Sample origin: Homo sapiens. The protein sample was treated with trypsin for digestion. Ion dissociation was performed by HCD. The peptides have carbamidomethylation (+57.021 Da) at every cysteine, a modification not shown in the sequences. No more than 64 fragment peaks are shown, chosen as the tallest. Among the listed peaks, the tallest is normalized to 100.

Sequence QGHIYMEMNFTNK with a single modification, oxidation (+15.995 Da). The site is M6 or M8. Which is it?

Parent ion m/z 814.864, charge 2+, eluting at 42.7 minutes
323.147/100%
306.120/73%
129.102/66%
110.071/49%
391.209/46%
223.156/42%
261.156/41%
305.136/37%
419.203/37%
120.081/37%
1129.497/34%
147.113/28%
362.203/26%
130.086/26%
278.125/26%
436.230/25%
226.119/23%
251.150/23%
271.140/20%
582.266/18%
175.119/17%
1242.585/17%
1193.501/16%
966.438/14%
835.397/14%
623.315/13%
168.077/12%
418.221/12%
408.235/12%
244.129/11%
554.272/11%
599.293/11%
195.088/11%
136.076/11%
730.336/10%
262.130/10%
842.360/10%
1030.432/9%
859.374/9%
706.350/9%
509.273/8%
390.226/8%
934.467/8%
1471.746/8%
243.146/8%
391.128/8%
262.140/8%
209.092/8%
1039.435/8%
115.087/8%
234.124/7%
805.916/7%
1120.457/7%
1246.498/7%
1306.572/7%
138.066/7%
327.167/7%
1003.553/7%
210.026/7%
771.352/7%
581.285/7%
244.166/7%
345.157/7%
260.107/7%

The position is M8, as in QGHIYMEM[Oxidation]NFTNK. Checked against b6 at 730.336 and b7 at 859.374: M8 fits, no fit for M6.

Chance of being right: 98%
Fragment matches: 147.113 y1, 261.156 y2, 362.203 y3, 509.273 y4, 623.315 y5, 1030.432 y8, 1193.501 y9, 1306.572 y10, 323.147 b3, 436.230 b4, 599.293 b5, 730.336 b6, 859.374 b7, 1120.457 b9, 129.102 y1-18, 130.086 y1-17, 243.146 y2-18, 244.129 y2-17, 706.350 y6-64, 835.397 y7-64, 966.438 y8-64, 1129.497 y9-64, 1242.585 y10-64, 168.077 b2-18, 305.136 b3-18, 306.120 b3-17, 418.221 b4-18, 419.203 b4-17, 581.285 b5-18, 582.266 b5-17, 408.235 a4, 195.088 int(GH), 223.156 int(HI-28), 251.150 int(HI), 391.128 int(EM[Oxidation]N), 110.071 imm. H, 120.081 imm. F, 136.076 imm. Y